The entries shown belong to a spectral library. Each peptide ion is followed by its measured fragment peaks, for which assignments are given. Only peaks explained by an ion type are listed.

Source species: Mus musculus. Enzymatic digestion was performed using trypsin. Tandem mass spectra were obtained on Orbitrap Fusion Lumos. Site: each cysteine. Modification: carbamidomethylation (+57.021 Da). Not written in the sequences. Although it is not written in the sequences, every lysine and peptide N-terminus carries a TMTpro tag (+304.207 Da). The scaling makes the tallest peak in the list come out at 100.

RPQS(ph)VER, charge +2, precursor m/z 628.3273
112.0867 = 2 immonium R-NH3
175.1186 = 8 y1
305.2140 = 2 intact tag
403.2292 = 1 y3
461.3141 = 3 b1
579.3379 = 100 precursor-H3PO4 2+
697.3612 = 5 y6-H3PO4
755.4459 = 2 b4-H3PO4
983.5543 = 4 b6-H3PO4
Chance of being right: 95%

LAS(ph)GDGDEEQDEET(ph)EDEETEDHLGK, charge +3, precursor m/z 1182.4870
110.0708 = 21 immonium H
223.1545 = 7 int HL-CO
225.0975 = 5 int DH-CO
227.0654 = 7 int DE-H2O
241.0811 = 7 int EE-H2O
244.0921 = 4 int QD
245.0761 = 10 int DE
251.1497 = 7 int HL
253.0925 = 7 int DH
259.0917 = 6 int EE
305.2136 = 21 intact tag
390.3025 = 17 a1
418.2976 = 41 b1
451.3189 = 18 y1
483.1814 = 4 int TEDH
489.3342 = 22 b2
508.3403 = 100 y2
558.3554 = 17 b3-H3PO4
615.3760 = 7 b4-H3PO4
621.4236 = 43 y3
730.4042 = 27 b5-H3PO4
758.4822 = 23 y4
787.4221 = 4 b6-H3PO4
844.9003 = 5 y12-H3PO4 2+
873.5086 = 11 y5
902.4513 = 34 b7-H3PO4
1031.4912 = 12 b8-H3PO4
1103.5991 = 6 y7
1129.4652 = 4 b8
1160.5338 = 13 b9-H3PO4
1361.6787 = 4 y9
1403.6188 = 8 b11-H3PO4
1476.7136 = 5 y10
1532.6648 = 6 b12-H3PO4
Chance of being right: 99%

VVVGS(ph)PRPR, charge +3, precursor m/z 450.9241
112.0866 = 6 immonium R-NH3
175.1186 = 22 y1
254.1606 = 10 y2-H2O
254.6525 = 12 y4-NH3 2+
255.1446 = 7 y2-NH3
272.1712 = 31 y2
297.6767 = 7 y5-H3PO4 2+
305.2139 = 16 intact tag
326.1873 = 9 y6-H3PO4 2+
376.2874 = 14 a1
404.2822 = 67 b1
411.2454 = 5 y3-NH3
475.3556 = 5 a2
503.3505 = 51 b2
508.2982 = 10 y4-NH3
525.3245 = 100 y4
602.4184 = 7 b3
651.3675 = 31 y6-H3PO4
728.4610 = 10 b5-H3PO4
750.4352 = 45 y7-H3PO4
849.5034 = 74 y8-H3PO4
Chance of being right: 99%

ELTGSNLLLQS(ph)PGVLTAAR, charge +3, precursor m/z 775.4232
175.1185 = 12 y1
246.1554 = 4 y2
254.1490 = 4 int PGV
305.2138 = 7 intact tag
317.1925 = 7 y3
392.7363 = 4 y8 2+
418.2401 = 17 y4
427.2477 = 5 y9-H3PO4 2+
434.2561 = 15 b1
531.3240 = 28 y5
547.3403 = 22 b2
630.3906 = 10 y6
648.3875 = 20 b3
687.4129 = 11 y7
705.4091 = 16 b4
767.4384 = 4 y8-NH3
784.4664 = 83 y8
792.4402 = 18 b5
853.4874 = 27 y9-H3PO4
878.4889 = 7 a6
888.4727 = 8 b6-H2O
906.4830 = 100 b6
951.4628 = 4 y9
981.5448 = 45 y10-H3PO4
1094.6296 = 44 y11-H3PO4
1132.6503 = 22 b8
1192.6052 = 5 y11
1207.7140 = 13 y12-H3PO4
1245.7344 = 6 b9
Chance of being right: 99%